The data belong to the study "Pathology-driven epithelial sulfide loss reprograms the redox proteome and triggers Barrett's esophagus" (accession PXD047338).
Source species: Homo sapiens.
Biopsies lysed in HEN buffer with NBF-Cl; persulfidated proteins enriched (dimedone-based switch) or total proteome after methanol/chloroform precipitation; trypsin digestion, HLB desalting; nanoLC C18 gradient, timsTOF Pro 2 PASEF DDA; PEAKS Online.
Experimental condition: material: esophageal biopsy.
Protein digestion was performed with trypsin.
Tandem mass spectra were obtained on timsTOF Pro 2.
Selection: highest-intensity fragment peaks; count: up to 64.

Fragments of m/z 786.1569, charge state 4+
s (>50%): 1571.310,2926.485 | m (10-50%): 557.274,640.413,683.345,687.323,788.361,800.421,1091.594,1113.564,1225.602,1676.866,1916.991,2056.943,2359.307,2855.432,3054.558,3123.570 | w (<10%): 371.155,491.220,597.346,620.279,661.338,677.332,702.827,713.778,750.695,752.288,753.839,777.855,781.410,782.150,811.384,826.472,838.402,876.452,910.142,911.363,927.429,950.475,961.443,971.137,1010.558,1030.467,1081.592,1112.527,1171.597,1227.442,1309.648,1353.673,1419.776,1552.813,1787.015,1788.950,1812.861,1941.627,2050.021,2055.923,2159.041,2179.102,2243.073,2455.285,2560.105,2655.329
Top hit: SKAEAEALYQTKVQQLQISVDQHGDNLK
Confidence: very likely
Next best: -
Monoisotopic mass: 3140.6102 Da
Mass error: -3.7 ppm
Intensity explained: 49%
Backbone bonds with an ion: 12 of 27
Protein: Keratin, type II cytoskeletal 4 (KRT4, P19013)
Position in protein: 322-349
Precursor neutral mass: 3140.598 Da
Order taken from the database: E4-A5, E6-A7, Q10-V13, Q14-L16, S19-Q22, H23-K28
Fragment ions: {"y6": 683.345, "y10": 1112.527, "y11": 1225.602, "y12": 1353.673, "y12^2+": 677.332, "y19": 2179.102, "y20^2+": 1171.597, "y20^3+": 781.410, "y21": 2455.285, "y23": 2655.329, "y25": 2855.432, "y26": 2926.485, "y27": 3054.558, "b7": 687.323, "b8": 800.421, "b13": 1419.776, "b16": 1788.950, "b17": 1916.991, "b17-17^2+": 950.475, "precursor^2+": 1571.310}